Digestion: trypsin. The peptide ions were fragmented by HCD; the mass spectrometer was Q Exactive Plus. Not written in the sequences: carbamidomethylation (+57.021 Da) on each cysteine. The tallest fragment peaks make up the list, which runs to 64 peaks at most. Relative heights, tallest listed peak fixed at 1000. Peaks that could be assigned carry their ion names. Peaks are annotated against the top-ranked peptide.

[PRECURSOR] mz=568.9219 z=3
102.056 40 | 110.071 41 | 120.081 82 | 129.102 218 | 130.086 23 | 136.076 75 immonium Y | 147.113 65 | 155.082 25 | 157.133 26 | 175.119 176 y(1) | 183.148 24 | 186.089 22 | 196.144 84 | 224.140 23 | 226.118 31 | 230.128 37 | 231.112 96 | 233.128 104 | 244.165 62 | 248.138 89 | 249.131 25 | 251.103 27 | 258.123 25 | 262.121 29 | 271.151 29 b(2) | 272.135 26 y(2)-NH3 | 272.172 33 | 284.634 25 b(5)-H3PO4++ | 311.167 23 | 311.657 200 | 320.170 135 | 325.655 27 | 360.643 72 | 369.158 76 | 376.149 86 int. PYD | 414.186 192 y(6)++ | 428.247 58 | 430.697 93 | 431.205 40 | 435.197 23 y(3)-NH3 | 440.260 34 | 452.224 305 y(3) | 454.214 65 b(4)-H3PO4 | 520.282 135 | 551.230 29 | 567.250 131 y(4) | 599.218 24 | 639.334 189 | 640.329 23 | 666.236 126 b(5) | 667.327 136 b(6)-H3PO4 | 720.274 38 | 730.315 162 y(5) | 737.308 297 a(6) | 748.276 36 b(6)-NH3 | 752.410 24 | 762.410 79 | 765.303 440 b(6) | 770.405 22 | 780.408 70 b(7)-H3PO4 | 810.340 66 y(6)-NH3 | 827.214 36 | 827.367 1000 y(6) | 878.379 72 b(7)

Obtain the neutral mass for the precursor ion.
In daltons, 1703.744, from (m/z − 1.00728) × 3.

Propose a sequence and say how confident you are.
NRNS(+79.97)NVIPYDYNR
Chance of being right: 0.99
Other candidates: -

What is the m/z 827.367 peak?
m/z 827.367 corresponds to y(6), i.e. the last 6 residues (PYDYNR), charge 1+.

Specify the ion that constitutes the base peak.
Identity of m/z 827.367: y(6) - the last 6 residues (PYDYNR), charge 1+.